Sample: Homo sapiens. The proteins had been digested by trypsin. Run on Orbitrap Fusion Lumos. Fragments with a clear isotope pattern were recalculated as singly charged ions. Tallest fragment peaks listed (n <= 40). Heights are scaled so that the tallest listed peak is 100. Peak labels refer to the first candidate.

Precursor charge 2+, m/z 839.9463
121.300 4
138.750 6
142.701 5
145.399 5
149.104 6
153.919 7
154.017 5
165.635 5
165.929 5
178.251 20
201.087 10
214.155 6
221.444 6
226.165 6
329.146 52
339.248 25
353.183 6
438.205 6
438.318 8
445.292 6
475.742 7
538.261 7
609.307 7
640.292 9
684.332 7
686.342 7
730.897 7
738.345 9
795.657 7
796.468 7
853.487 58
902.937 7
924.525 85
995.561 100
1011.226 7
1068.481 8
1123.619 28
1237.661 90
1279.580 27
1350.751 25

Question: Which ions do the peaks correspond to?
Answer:
ion	m/z
y2	226.17
y3	339.25
y4	438.32
y8	796.47
y9	853.49
y10	924.53
y11	995.56
y12	1123.62
y13	1237.66
y14	1350.75
b2	201.09
b3	329.15
b6	684.33
y15-H2O²⁺	730.90
b5-H2O	538.26
b7-NH3	738.35

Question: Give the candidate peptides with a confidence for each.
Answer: AEQINQAAGEASAVLAK(+8.01)
Match probability: 99%